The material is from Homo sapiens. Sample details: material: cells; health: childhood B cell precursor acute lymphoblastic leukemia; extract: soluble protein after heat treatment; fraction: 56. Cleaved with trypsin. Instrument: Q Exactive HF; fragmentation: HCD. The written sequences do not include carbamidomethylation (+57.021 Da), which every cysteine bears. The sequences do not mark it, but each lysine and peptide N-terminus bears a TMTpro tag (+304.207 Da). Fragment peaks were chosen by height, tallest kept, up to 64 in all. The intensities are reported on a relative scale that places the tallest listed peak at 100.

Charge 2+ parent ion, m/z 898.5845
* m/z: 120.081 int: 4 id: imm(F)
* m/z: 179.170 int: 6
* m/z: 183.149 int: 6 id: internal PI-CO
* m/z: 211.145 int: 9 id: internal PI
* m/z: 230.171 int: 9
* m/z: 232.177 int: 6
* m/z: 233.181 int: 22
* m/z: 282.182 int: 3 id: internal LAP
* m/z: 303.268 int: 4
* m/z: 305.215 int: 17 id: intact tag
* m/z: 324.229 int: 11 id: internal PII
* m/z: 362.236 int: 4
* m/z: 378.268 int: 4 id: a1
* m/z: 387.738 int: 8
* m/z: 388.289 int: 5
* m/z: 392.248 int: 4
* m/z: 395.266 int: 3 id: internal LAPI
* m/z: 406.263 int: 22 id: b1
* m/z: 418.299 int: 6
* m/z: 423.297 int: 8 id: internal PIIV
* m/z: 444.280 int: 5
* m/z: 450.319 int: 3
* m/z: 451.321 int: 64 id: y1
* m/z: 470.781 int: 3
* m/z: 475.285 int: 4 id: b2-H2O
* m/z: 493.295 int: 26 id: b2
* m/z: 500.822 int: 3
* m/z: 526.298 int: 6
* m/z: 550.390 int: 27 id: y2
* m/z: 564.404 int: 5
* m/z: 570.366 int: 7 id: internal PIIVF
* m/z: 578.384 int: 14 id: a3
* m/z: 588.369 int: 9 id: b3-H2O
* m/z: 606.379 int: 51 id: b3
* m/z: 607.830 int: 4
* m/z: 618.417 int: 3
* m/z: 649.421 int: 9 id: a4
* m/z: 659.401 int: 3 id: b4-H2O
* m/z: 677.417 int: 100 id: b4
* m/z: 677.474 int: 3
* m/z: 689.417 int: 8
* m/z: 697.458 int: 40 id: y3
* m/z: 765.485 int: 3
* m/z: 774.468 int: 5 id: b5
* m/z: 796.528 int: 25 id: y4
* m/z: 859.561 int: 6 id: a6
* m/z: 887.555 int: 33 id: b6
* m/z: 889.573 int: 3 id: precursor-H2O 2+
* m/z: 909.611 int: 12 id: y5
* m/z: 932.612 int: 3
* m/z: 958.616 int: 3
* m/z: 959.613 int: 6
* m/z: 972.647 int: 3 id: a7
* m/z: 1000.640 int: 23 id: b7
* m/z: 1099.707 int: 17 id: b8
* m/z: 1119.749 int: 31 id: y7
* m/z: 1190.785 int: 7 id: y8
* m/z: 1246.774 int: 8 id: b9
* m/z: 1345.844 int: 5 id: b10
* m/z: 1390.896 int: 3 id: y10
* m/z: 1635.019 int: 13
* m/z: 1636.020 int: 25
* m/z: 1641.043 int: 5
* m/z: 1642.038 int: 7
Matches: {"TSLAPIIVFVK": "99%"}
Mods: only the fixed ones | Molecular formula: C74[13C]14H148N14[15N]4O20 | Error: +4.2 ppm | Bond coverage: 10 of 10 | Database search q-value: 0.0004 | From protein: Voltage-dependent L-type calcium channel subunit beta-3 (CACNB3, P54284) | Residues: 283-293 | Species: Homo sapiens | Observed mass: 1795.154 Da | Residues whose order the peaks leave open: none